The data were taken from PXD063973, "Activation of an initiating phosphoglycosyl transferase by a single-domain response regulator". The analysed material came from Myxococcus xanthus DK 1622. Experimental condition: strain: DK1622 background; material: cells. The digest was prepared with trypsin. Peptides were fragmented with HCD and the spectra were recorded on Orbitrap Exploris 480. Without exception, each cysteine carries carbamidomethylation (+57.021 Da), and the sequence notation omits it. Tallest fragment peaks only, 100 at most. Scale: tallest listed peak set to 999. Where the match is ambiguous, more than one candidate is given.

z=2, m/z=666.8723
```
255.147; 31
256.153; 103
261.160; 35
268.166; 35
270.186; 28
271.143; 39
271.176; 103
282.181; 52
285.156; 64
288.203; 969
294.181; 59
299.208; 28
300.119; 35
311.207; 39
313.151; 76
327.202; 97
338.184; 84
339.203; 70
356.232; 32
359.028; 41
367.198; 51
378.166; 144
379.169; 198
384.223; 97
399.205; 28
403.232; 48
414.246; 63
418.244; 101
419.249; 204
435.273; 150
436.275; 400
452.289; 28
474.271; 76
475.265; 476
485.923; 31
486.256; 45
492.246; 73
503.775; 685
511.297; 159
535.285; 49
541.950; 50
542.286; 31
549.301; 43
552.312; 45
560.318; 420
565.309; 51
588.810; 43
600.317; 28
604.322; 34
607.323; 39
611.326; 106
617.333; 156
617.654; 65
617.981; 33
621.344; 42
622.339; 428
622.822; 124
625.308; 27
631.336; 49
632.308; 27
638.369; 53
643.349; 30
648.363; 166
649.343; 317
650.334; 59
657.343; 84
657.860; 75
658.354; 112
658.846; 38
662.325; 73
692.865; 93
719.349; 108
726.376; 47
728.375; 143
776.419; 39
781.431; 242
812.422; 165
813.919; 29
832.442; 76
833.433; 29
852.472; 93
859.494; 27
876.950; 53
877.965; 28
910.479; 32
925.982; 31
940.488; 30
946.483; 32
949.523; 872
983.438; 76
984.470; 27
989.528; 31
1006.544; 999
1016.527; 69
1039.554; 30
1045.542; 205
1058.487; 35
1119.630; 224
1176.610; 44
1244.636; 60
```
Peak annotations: 288.203 y2 +LR; 403.232 y3 +D; 474.271 y4 +A; 611.326 y5 +H; 781.431 y7 +LG; 852.472 y8 +A; 949.523 y9 +P; 475.265 y9²⁺; 1006.544 y10 +G; 503.775 y10²⁺; 1119.630 y11 +I; 560.318 y11²⁺; 617.333 y12²⁺ +N; 327.202 b3 +VNI; 384.223 b4 +G; 552.312 b6 +PA; 1045.542 b11; 271.176 y2-NH3; 650.334 y6-H2O; 367.198 b4-NH3; 535.285 b6-NH3; 299.208 a3; 356.232 a4; 658.354 precursor-NH3²⁺; 268.166 internal IGP; 282.181 internal PAL; 285.156 internal NIG; 339.203 internal IGPA
Likeliest peptide: VNIGPALGHADLR
Est. probability: 99%
Elemental formula: C58H97N19O17
Calculated mass: 1331.7310 Da
Mass error: -0.7 ppm
Backbone bonds with an ion: 10 of 12
Source protein: Long-chain-fatty-acid CoA ligase (MXAN_1528, Q1DC43)
Position in protein: 1401-1413
Residues the ladder does not order: L7-G8, L12-R13